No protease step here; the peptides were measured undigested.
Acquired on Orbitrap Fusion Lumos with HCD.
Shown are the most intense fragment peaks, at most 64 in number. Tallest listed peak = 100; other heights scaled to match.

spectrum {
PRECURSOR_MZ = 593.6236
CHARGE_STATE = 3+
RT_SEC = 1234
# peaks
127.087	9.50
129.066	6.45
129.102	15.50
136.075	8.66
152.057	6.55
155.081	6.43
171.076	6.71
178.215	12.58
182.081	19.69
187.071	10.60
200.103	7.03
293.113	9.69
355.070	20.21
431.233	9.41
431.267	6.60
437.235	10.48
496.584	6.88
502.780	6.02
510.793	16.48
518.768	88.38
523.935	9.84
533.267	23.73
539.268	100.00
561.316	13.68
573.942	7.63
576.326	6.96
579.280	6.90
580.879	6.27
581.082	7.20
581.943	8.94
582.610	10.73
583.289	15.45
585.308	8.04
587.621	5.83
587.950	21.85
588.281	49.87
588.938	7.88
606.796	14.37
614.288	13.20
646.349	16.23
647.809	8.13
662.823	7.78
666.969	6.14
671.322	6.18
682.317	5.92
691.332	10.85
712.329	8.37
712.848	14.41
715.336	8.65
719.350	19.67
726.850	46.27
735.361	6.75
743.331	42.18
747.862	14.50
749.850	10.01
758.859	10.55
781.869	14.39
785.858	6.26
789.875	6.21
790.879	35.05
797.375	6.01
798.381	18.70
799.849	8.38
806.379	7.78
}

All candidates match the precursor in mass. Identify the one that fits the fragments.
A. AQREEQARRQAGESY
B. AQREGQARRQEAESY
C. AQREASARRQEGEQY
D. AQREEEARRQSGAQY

Answer: D

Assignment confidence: near certain, 99%
Identified fragments: 136.075 = imm Y; 182.081 = y1+; 200.103 = b2+; 293.113 = y2-NH3+; 518.768 = y9++; 583.289 = y10++; 587.621 = precursor-H2O+++; 587.950 = precursor-NH3+++; 614.288 = b5+; 647.809 = y11++; 662.823 = b11-NH3++; 691.332 = b12-NH3++; 712.329 = y12++; 715.336 = a6+; 726.850 = b13-NH3++; 735.361 = b13++; 743.331 = b6+; 781.869 = y13-NH3++; 790.879 = b14-NH3++